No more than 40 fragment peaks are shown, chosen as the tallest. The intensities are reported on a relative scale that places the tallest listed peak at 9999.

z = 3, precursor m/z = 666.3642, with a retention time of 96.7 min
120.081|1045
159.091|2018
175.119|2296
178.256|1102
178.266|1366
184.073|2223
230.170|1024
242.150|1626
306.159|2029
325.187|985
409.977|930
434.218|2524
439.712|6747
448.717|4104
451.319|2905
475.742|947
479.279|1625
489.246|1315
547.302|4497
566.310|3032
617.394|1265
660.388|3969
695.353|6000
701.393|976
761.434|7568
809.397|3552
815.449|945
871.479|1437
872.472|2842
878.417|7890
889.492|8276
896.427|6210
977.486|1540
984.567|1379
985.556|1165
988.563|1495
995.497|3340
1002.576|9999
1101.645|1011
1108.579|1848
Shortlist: {"[+304.2071]-SSSENSVLQTLLQMR": 0.99}
Elemental formula: C77[13C]7H146N22[15N]2O29S; Mass error: +6.2 ppm; Explained intensity: 73%; Organism: Mus musculus; Residues the ladder does not order: S1-S2
Explained peaks: 175.12 (y1 +R); 306.16 (y2 +M); 434.22 (y3 +Q); 547.30 (y4 +L); 660.39 (y5 +L); 761.43 (y6 +T); 889.49 (y7 +Q); 1002.58 (y8 +L); 1101.65 (y9 +V); 479.28 (b2 +[+304.2071]-SS); 566.31 (b3 +S); 695.35 (b4 +E); 809.40 (b5 +N); 896.43 (b6 +S); 995.50 (b7 +V); 1108.58 (b8 +L); 871.48 (y7-H2O); 872.47 (y7-NH3); 984.57 (y8-H2O); 985.56 (y8-NH3); 878.42 (b6-H2O); 977.49 (b7-H2O); 242.15 (internal LQ)

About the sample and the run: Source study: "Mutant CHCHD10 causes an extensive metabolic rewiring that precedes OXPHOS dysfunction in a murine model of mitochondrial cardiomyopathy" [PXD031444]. This one is from Mus musculus. Recorded for this sample: material: heart. Proteolysis: trypsin. How were the spectra acquired? On Orbitrap Fusion Lumos, using HCD.